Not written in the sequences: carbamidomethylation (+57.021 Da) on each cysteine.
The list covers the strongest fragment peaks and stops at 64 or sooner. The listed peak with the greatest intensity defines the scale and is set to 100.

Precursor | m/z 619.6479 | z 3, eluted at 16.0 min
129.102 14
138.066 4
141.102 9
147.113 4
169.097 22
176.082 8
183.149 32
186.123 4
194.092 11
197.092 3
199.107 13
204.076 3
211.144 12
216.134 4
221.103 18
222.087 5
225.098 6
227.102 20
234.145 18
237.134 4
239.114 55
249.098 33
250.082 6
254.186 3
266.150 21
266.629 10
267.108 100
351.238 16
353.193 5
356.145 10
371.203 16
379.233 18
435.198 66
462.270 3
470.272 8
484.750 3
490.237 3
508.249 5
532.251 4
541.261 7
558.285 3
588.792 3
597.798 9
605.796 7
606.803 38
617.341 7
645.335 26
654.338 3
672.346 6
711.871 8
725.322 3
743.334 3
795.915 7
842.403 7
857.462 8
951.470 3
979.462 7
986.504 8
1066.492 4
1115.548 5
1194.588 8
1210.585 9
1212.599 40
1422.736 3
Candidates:
1. HEPAPIPEEGKW[Oxidation]VHSK | high, 90%
Mods: oxidation on W12
Chemical formula: C84H125N23O25
Monoisotopic mass: 1855.9217 Da
Precursor mass error: +0.1 ppm
Cleavages seen: 12 of 15
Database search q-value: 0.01
Protein: NIF system FeS cluster assembly NifU N-terminal domain-containing protein (RIL182_01791, C7GFG2)
Residues: 19-34
Organism: Roseburia intestinalis
Matched peaks:
y1 147.113
y2 234.145
y3 371.203
y4 470.272
y5 672.346
y7 857.462
y8 986.504
y9 1115.548
y10 1212.599
y10^2+ 606.803
y12 1422.736
y12^2+ 711.871
y14^2+ 795.915
b2 267.108
b4 435.198
b5 532.251
b5^2+ 266.629
b6 645.335
y1-18 129.102
y2-18 216.134
y3-18 353.193
y5-18 654.338
y8-18^2+ 484.750
y10-18 1194.588
y10-18^2+ 597.798
b2-18 249.098
a2 239.114
a6 617.341
PA-28 internal 141.102
PA internal 169.097
PI-28 internal 183.149
GK internal 186.123
EP-28 internal 199.107
PI internal 211.144
HS internal 225.098
EP internal 227.102
VH internal 237.134
PAP internal 266.150
PEE internal 356.145
PAPI internal 379.233
PEEGK internal 541.261
PEEGKW[Oxidation] internal 743.334

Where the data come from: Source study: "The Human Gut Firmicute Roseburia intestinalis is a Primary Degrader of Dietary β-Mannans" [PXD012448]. The sample analysed here came from Roseburia intestinalis L1-82. Recorded for this sample: strain: L1-82; genome: PRJNA30005; medium: YCFA with 0.5% glucose; time: mid-exponential phase. Digested with trypsin. Spectra were recorded on Q Exactive using HCD fragmentation.